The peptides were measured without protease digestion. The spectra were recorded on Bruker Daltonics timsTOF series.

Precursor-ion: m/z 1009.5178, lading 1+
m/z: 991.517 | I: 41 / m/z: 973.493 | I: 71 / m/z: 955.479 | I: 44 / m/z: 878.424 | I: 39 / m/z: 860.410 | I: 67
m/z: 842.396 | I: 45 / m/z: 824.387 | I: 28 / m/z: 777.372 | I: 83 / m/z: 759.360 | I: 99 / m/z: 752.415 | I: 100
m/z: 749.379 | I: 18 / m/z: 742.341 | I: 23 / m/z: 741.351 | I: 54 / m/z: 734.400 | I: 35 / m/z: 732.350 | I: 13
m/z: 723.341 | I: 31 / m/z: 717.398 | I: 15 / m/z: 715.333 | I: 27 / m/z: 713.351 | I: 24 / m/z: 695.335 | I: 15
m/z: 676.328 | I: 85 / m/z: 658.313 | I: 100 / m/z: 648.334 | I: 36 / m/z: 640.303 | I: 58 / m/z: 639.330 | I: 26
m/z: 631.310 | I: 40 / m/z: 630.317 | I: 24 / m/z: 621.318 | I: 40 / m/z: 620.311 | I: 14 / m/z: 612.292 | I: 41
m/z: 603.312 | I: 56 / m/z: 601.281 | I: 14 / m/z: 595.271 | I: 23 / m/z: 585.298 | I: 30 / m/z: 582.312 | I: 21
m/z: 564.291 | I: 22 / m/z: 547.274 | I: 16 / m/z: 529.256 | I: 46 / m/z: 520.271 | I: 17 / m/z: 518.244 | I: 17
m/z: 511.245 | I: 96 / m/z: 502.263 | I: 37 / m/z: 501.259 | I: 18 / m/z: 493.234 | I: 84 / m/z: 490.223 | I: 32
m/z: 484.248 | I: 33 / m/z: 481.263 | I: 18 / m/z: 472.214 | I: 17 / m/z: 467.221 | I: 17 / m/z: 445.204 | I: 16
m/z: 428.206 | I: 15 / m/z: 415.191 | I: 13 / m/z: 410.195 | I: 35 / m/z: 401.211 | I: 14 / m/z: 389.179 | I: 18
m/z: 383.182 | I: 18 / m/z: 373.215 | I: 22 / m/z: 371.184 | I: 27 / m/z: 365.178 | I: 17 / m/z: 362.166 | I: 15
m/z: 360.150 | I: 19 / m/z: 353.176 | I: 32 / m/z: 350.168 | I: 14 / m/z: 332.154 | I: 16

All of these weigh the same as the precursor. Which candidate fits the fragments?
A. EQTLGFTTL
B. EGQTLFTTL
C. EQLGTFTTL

Choice C, EQLGTFTTL.

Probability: 99%
Peak assignments: b6-H2O = 658.313, y7 = 752.415, b7-H2O = 759.360, b5-H2O = 511.245, b6 = 676.328, b7 = 777.372, b8-H2O = 860.410, b5 = 529.256, prec-H2O = 991.517, y6-H2O = 621.318, b8 = 878.424, a6 = 648.334, b4-H2O = 410.195, y7-H2O = 734.400, b3 = 371.184, y6 = 639.330, y5-H2O = 564.291, y5 = 582.312, a5 = 501.259, a7 = 749.379, y4 = 481.263, int TFT-H2O = 332.154, b4 = 428.206, int TFT = 350.168